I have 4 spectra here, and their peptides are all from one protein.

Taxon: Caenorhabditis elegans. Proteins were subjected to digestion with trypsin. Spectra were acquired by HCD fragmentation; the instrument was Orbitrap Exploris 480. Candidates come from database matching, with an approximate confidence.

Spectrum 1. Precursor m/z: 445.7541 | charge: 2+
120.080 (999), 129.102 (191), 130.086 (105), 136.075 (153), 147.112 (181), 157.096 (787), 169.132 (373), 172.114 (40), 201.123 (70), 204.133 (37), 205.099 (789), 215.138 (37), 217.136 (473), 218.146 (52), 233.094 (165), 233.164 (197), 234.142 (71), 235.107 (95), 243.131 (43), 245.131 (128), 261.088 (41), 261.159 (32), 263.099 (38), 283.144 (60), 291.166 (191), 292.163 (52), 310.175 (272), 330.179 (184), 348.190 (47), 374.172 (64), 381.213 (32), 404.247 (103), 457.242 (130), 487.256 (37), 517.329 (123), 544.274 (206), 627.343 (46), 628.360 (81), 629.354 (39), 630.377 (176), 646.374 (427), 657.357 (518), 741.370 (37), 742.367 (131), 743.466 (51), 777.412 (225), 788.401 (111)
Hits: {"LMELLSGK": 0.99}
Peak annotations:
m/z 129.102: y1-H2O
m/z 130.086: y1-NH3
m/z 147.112: y1
m/z 204.133: y2
m/z 217.136: a2
m/z 245.131: b2
m/z 291.166: y3
m/z 374.172: b3
m/z 404.247: y4
m/z 487.256: b4
m/z 517.329: y5
m/z 628.360: y6-H2O
m/z 646.374: y6
m/z 777.412: y7

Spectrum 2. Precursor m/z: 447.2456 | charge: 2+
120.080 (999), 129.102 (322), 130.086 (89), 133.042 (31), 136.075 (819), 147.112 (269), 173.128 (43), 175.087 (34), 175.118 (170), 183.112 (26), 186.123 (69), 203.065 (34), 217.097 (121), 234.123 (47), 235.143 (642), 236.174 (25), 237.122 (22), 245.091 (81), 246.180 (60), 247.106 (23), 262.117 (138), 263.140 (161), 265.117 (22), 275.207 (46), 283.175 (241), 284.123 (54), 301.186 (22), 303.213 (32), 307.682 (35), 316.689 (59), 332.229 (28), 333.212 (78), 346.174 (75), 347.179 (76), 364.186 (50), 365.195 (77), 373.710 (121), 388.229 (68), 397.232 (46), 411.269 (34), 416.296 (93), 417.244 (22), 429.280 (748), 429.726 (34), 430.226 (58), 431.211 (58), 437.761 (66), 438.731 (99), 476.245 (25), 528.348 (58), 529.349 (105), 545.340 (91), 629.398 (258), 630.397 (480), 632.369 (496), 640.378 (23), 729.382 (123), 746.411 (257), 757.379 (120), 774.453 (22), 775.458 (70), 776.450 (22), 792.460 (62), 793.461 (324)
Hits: {"FNSELKR": 0.99}
Peak annotations:
m/z 120.080: immonium F
m/z 175.118: y1
m/z 234.123: a2
m/z 245.091: b2-NH3
m/z 262.117: b2
m/z 303.213: y2
m/z 307.682: y5-H2O++
m/z 316.689: y5++
m/z 365.195: y6-NH3++
m/z 373.710: y6++
m/z 416.296: y3
m/z 438.731: p-NH3++
m/z 545.340: y4
m/z 632.369: y5
m/z 729.382: y6-NH3
m/z 746.411: y6

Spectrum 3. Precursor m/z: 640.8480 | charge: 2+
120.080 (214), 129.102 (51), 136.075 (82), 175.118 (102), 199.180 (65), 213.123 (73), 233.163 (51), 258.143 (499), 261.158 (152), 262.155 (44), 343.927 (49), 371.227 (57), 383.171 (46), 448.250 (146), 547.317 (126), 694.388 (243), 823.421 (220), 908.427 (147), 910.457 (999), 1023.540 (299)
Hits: {"SGLLSEFVSVSR": 0.99}
Peak annotations:
m/z 120.080: immonium F
m/z 175.118: y1
m/z 258.143: b3
m/z 371.227: b4
m/z 448.250: y4
m/z 547.317: y5
m/z 694.388: y6
m/z 823.421: y7
m/z 910.457: y8
m/z 1023.540: y9

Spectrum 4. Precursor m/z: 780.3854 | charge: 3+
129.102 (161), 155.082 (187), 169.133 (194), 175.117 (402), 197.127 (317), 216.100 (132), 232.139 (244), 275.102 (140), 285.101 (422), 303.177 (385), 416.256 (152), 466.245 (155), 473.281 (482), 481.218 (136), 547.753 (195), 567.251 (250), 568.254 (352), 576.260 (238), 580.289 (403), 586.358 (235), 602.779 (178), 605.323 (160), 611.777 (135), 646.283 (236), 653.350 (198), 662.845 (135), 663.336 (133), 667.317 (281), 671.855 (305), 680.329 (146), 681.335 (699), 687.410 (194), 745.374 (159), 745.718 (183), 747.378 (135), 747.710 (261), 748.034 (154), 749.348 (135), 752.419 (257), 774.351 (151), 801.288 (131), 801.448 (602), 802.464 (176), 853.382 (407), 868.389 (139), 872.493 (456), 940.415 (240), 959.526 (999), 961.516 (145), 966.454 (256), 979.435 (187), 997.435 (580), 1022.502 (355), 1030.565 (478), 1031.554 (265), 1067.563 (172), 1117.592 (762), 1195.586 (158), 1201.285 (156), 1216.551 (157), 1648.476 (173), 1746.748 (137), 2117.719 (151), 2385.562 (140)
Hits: {"HM(ox)PVVSGESGPGASASANTIGIAGR": 0.99}
Peak annotations:
m/z 155.082: GP internal
m/z 169.133: PV-CO internal
m/z 175.117: y1
m/z 197.127: PV internal
m/z 232.139: y2
m/z 285.101: b2
m/z 303.177: y3
m/z 416.256: y4
m/z 473.281: y5
m/z 481.218: b4
m/z 547.753: b11++
m/z 567.251: b12-H2O++
m/z 576.260: b12++
m/z 580.289: b5
m/z 586.358: y6
m/z 602.779: b13-H2O++
m/z 611.777: b13++
m/z 646.283: b14-H2O++
m/z 662.845: y15-H2O++
m/z 663.336: y15-NH3++
m/z 667.317: b6
m/z 671.855: y15++
m/z 687.410: y7
m/z 801.448: y8
m/z 853.382: b8
m/z 868.389: b19-H2O++
m/z 872.493: y9
m/z 940.415: b9
m/z 959.526: y10
m/z 979.435: b10-H2O
m/z 997.435: b10
m/z 1030.565: y11
m/z 1117.592: y12

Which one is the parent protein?
DNA-directed RNA polymerase subunit beta (rpc-2, Q27492).

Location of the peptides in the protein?
FNSELKR (393-399), SGLLSEFVSVSR (578-589), HMPVVSGESGPGASASANTIGIAGR (844-868), LMELLSGK (964-971).

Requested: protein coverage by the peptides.
52/1154 residues (5%).